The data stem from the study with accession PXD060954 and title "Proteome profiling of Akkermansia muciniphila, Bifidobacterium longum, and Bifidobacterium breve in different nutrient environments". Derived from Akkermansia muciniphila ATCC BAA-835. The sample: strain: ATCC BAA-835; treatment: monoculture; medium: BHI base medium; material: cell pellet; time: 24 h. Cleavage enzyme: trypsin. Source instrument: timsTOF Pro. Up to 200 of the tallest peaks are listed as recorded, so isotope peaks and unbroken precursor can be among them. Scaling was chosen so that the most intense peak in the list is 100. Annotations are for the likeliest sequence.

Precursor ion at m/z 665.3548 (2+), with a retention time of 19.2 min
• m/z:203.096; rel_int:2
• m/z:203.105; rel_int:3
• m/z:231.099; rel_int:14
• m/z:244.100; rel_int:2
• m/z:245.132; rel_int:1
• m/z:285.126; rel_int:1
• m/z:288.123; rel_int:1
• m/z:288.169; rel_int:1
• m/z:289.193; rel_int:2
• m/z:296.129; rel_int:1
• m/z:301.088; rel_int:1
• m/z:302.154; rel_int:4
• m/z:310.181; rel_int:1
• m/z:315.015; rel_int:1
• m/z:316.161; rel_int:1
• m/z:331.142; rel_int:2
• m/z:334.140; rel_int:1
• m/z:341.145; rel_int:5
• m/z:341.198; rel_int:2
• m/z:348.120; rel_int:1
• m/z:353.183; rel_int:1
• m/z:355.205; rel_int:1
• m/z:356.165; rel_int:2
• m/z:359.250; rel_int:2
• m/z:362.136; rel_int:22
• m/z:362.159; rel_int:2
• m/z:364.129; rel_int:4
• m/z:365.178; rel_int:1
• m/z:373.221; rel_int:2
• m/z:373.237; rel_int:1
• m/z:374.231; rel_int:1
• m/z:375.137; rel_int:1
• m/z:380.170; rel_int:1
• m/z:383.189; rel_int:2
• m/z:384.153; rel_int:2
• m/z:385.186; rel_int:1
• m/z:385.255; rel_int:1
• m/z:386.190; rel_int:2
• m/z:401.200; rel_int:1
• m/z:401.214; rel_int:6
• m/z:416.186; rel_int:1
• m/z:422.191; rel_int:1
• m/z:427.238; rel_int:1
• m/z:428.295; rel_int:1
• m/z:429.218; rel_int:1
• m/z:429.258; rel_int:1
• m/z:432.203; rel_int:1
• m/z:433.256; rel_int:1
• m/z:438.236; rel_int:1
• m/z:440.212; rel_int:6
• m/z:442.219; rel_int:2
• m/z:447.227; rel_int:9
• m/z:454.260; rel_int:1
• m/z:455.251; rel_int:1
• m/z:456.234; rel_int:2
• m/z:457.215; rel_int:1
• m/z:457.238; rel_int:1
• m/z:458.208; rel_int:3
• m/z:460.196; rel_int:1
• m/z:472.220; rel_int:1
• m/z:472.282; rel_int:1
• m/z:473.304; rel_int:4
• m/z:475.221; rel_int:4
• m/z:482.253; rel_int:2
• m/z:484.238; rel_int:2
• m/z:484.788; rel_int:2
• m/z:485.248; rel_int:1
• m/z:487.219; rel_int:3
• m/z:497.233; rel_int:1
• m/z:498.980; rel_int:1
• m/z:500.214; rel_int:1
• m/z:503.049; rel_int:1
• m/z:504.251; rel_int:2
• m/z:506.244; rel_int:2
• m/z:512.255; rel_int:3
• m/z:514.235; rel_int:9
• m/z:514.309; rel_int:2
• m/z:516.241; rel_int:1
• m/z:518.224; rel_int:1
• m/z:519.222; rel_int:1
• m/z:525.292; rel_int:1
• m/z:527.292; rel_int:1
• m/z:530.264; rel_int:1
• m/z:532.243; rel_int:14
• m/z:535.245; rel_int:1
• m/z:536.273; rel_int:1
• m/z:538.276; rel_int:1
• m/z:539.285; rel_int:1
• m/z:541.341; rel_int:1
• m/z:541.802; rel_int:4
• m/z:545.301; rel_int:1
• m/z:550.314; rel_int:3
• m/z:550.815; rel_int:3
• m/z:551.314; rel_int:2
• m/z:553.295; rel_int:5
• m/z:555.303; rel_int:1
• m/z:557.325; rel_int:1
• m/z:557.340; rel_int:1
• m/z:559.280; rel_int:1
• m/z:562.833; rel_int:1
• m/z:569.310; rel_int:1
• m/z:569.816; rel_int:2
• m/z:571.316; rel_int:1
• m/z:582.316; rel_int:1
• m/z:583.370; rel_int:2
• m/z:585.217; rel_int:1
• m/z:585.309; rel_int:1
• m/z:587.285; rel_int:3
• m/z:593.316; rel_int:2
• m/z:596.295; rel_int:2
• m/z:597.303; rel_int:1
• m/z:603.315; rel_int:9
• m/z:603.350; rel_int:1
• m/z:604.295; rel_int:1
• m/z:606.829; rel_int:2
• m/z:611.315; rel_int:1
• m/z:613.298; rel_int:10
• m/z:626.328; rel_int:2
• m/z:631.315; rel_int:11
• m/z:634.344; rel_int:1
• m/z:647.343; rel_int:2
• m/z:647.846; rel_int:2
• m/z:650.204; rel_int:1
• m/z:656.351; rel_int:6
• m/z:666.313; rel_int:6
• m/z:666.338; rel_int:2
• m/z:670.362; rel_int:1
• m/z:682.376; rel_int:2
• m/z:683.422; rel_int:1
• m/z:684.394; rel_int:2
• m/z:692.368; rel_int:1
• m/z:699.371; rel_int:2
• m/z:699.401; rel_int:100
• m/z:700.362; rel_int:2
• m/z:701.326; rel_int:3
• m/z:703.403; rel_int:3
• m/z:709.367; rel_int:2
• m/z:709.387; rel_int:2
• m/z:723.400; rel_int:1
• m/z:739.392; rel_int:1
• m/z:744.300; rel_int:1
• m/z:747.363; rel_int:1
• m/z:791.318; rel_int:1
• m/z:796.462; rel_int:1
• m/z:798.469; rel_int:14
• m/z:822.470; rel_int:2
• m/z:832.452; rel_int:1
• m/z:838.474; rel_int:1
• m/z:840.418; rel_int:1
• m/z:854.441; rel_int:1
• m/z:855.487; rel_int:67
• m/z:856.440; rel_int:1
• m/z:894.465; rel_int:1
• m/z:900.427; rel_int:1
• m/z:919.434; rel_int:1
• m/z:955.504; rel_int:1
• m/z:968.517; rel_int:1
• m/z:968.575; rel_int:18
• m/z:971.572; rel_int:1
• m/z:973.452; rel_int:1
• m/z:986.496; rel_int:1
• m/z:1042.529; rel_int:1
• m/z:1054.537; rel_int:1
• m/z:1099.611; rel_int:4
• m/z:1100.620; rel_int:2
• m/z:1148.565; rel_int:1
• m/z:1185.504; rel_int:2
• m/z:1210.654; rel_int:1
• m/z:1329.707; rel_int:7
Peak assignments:
203.105  a2
231.099  b2
245.132  internal ML
302.154  internal MLG
334.140  a3
341.145  internal PEN
341.198  y6-H2O 2+
362.136  b3
383.189  internal GVPE
440.212  internal VPEN
447.227  a4
457.215  b4-H2O
473.304  y4
475.221  b4
484.788  y9 2+
514.235  b5-H2O
532.243  b5
541.802  y10-NH3 2+
550.314  y10 2+
550.815  y10 2+ M+1
551.314  y10 2+ M+2
553.295  internal PENVL
603.315  a6
613.298  b6-H2O
631.315  b6
656.351  precursor-H2O 2+
682.376  y6-NH3
699.401  y6
798.469  y7
838.474  y8-NH3
855.487  y8
968.575  y9
1099.611  y10
1100.620  y10 M+1
1210.654  y11-H2O
1329.707  precursor
Top candidate: TEMLGVPENVLK
How sure: 99%
Monoisotopic mass: 1328.7010 Da; Precursor error: -4.5 ppm; Explained intensity: 67%; Bond coverage: 6 of 11; Organism: Akkermansia muciniphila; Order not shown by the fragments: T1-E2, P7-E8, N9-K12